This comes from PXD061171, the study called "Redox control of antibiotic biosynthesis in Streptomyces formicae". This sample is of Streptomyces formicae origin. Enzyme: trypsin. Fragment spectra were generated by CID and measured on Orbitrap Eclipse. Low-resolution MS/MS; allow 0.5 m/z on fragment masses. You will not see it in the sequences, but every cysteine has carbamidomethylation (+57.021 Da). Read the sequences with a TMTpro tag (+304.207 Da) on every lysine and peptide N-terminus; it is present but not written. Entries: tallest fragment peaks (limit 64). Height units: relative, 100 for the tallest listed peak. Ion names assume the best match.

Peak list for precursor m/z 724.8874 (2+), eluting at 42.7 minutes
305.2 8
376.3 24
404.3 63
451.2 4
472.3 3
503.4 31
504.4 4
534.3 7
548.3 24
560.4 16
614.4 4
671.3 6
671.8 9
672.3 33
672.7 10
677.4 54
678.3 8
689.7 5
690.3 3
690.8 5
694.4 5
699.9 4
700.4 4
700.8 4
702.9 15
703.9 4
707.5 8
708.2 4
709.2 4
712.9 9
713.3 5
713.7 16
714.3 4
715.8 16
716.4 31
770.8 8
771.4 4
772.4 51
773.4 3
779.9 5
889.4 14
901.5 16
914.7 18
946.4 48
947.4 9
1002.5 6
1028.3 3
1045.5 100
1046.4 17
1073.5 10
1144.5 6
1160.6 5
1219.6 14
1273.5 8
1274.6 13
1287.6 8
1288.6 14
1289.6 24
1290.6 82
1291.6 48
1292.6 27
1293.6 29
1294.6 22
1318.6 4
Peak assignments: 548.3 (y5); 677.4 (y6); 889.4 (y8); 946.4 (y9); 1045.5 (y10); 404.3 (b1); 503.4 (b2); 560.4 (b3); 772.4 (b5); 901.5 (b6); 1002.5 (b7); 1073.5 (b8); 1160.6 (b9); 1274.6 (b10); 376.3 (a1 or y3); 716.4 (p-H2O(2+)); 504.4 (b2 M+1); 678.3 (y6 M+1); 773.4 (b5 M+1); 947.4 (y9 M+1); 1046.4 (y10 M+1)
Candidates:
* VVGPDETASNR (confidence 99%)
Elemental formula: C54[13C]7H102N16[15N]2O22
Intensity explained: 51%
Bonds covered: 9 of 10
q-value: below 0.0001
Organism: Streptomyces formicae
Neutral mass: 1447.760 Da